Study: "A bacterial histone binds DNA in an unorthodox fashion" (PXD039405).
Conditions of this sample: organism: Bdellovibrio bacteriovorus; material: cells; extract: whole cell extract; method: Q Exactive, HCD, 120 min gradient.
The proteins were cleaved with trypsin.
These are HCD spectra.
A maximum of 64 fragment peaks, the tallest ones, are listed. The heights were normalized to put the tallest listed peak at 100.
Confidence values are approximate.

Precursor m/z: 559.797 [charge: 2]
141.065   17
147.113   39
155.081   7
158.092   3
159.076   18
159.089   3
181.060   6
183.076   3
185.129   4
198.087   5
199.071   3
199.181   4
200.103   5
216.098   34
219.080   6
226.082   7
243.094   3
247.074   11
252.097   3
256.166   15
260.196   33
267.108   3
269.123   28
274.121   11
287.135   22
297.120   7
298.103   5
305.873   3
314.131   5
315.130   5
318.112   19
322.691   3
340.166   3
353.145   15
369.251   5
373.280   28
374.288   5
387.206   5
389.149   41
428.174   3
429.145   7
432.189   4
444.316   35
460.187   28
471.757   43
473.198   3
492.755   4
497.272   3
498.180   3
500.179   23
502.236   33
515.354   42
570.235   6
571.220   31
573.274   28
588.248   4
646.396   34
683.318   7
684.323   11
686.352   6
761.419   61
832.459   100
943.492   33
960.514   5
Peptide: ASQADMAALIK (99%)
Modified residues: none
Chemical formula: C47H83N13O16S
Calculated mass: 1117.5801 Da
Share of listed intensity explained: 71%
Backbone bonds with an ion: 9 of 10
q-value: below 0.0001
Taxon: Bdellovibrio bacteriovorus
Measured neutral mass: 1117.579 Da
Identified fragments:
147.11,y1
260.20,y2
373.28,y3
444.32,y4
515.35,y5
646.40,y6
761.42,y7
832.46,y8
960.51,y9
159.08,b2
287.14,b3
473.20,b5
943.49,y9-NH3
471.76,y9-H2O 2+
141.07,b2-H2O
269.12,b3-H2O
185.13,int AL
198.09,int SQ-H2O
200.10,int QA
216.10,int SQ
219.08,int DM-CO
247.07,int DM
256.17,int AAL
274.12,int MAA
315.13,int QAD
318.11,int ADM
369.25,int AALI
387.21,int MAAL
389.15,int ADMA